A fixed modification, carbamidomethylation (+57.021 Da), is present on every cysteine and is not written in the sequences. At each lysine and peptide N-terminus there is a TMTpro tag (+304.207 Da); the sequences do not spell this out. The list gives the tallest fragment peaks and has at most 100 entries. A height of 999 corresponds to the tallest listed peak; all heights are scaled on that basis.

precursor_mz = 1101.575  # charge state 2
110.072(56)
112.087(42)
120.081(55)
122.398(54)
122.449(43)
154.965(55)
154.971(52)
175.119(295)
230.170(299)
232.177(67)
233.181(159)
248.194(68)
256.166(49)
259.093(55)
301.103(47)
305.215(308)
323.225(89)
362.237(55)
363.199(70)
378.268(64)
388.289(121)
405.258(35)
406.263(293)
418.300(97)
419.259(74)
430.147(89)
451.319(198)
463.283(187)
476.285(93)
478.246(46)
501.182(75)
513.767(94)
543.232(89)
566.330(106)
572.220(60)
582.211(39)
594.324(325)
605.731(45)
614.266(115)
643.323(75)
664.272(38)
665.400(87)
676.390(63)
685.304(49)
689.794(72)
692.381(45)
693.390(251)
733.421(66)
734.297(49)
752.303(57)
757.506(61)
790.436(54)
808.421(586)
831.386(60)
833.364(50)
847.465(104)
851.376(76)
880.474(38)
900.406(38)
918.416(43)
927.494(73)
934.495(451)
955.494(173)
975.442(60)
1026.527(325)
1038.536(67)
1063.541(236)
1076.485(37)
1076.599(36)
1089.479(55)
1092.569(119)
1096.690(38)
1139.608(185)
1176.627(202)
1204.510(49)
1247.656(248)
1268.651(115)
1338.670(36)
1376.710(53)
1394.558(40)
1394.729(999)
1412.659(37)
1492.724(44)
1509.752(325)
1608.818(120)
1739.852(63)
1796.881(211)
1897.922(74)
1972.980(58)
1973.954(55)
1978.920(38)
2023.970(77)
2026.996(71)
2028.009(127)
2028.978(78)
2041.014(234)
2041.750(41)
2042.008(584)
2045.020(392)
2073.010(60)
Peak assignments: y14 = 1394.73 | b5 = 808.42 | y10 = 934.50 | b3 = 594.32 | b7 = 1026.53 | y15 = 1509.75 | intact tag = 305.22 | y1 = 175.12 | b1 = 406.26 | b4 = 693.39 | y13 = 1247.66 | y11 = 1063.54 | y18 = 1796.88 | y12 = 1176.63 | b2 = 463.28 | b8 = 1139.61 | b6 = 955.49 | b18 = 2028.01 | y16 = 1608.82 | parent-H2O^2+ = 1092.57 | b9 = 1268.65 | a3 = 566.33 | y9 = 847.47 | y4 = 476.29 | a4 = 665.40 | a6 = 927.49 | y3 = 363.20 | y7 = 733.42 | a1 = 378.27 | y17 = 1739.85 | y6 = 676.39 | imm(F) = 120.08 | y8 = 790.44 | y14-H2O = 1376.71 | y15-NH3 = 1492.72 | imm(R-NH3) = 112.09
Peptide call: TGMVDFALESGGGSILSTR
ID confidence: 0.99
Modifications: only the fixed ones; Chemical formula: C88[13C]7H157N23[15N]2O32S; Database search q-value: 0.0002; Protein: SUN domain-containing protein 1 (SUN1, O94901); Protein positions: 611-629; Observed mass: 2201.135 Da

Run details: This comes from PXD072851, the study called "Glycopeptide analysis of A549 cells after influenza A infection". Experimental condition: organism: Homo sapiens; influenza A virus; strain: A549; material: cells; fraction: F13. Digestion protease: trypsin. Precursors were fragmented using HCD.